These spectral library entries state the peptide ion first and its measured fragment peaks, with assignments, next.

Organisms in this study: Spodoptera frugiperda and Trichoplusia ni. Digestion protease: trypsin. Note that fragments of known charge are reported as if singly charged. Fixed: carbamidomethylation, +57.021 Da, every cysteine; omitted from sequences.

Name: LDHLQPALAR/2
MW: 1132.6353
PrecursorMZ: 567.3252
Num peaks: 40
136.076 56
138.066 20
147.112 30
156.077 34
175.118 101 y1
201.123 33 a2
223.155 79 internal-HL-CO
244.165 19
246.157 26 y2
251.150 109 internal-HL
253.093 105 internal-DH
281.087 28
340.188 69
341.218 639
348.168 136 b3-H2O
361.197 31
366.177 691 b3
370.554 19
379.209 24 internal-HLQ
383.209 18
430.274 24 y4
451.267 80 a4
461.256 34 b4-H2O
479.260 190 b4
494.234 28 internal-DHLQ
496.288 23
510.303 35 y5-NH3
527.331 999 y5
558.226 19
589.305 22 b5-H2O
607.314 157 b5
637.380 64
638.369 155 y6-NH3
655.267 22
655.389 847 y6
768.473 864 y7
905.532 645 y8
932.482 24
1020.560 239 y9
1115.625 233
Est. probability: 0.99

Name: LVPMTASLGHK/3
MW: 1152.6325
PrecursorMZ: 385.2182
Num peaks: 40
129.102 66 y1-H2O
147.113 75 y1
153.102 539
167.093 31 internal-GH-CO
175.118 124
185.165 999 a2
195.088 190 internal-GH
201.106 591 internal-PM-CO
201.124 46 internal-SL
213.099 56
213.160 150 b2
225.043 94
229.100 239 internal-PM
239.095 32
255.146 56
266.161 113 y2-H2O
272.107 66
272.172 79
284.173 166 y2
306.157 72
312.138 71 internal-PMT-H2O
323.184 81 y3-H2O
330.148 98 internal-PMT
341.193 419 y3
359.205 393
367.211 32
442.279 119
454.275 137 y4
472.291 316
539.297 75
541.312 226 y5
567.288 109
585.307 60
612.346 268 y6
695.389 150 y7-H2O
698.324 31
713.394 904 y7
826.430 70 y8-H2O
827.434 83
844.437 561 y8
Est. probability: 0.99

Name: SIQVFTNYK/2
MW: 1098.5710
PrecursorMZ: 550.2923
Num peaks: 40
120.081 71 imm F
128.107 22
129.102 31 y1-H2O
147.113 44 y1
173.129 999 a2
178.210 20
182.129 21
183.113 77 b2-H2O
200.140 87 internal-QV-CO
201.124 203 b2
210.124 21
216.098 29 internal-TN
218.150 20
228.134 40 internal-QV
242.150 27 internal-IQ
249.124 19 internal-FT
310.176 108 y2
329.182 200 b3
345.154 26 internal-FTN-H2O
358.177 23
363.168 34 internal-FTN
407.193 43 y3-NH3
424.219 159 y3
498.234 24
508.236 34 y4-NH3
525.267 282 y4
572.281 27
625.300 19
654.328 26 y5-H2O
655.315 24 y5-NH3
672.336 684 y5
735.346 20
736.338 43
753.370 48
771.405 495 y6
864.423 32
864.429 23
881.452 551 y7-H2O
882.438 408 y7-NH3
899.463 538 y7
Est. probability: 0.99

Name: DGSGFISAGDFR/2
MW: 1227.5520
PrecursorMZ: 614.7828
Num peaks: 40
120.081 353 imm F
171.113 60
173.056 26 b2
175.119 120 y1
178.235 77
217.135 27
233.165 466
242.077 25 b3-H2O
245.131 25
257.131 51
260.088 27 b3
261.160 230
299.098 62 b4-H2O
302.153 47
322.188 258 y2
360.153 54
418.173 50
431.264 25
436.183 55 a5
446.166 27 b5-H2O
464.177 54 b5
494.237 59 y4
524.247 151
565.272 57 y5
639.273 109
652.304 547 y6
715.412 117
738.341 145
765.392 411 y7
814.478 164
839.397 23
896.414 401
912.455 81 y8
927.568 80
949.431 137
967.449 999
969.471 179 y9
1058.605 24
1071.594 37
1080.529 41
Est. probability: 0.99

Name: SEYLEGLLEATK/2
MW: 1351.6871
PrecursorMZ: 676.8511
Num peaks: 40
129.103 28 y1-H2O
136.076 642 imm Y
147.113 51 y1
154.050 79
171.077 68
178.237 52
189.087 352 a2
217.082 649 b2
243.134 64 internal-LE
248.161 83 y2
249.160 299 internal-YL-CO
277.154 155 internal-YL
284.125 25
300.157 73 internal-LEG
319.198 143 y3
335.125 30
362.139 21 b3-H2O
380.145 490 b3
385.243 26
399.151 29
406.197 25 internal-EYL
413.241 51 internal-LEGL
430.230 58 y4-H2O
448.242 187 y4
493.232 22 b4
524.275 24
542.286 28
561.327 189 y5
606.302 35
613.315 48
674.408 90 y6
719.383 25
731.432 705 y7
783.335 60
832.464 28
842.473 162
860.473 999 y8
973.558 626 y9
1118.618 21 y10-H2O
1136.624 433 y10
Est. probability: 0.99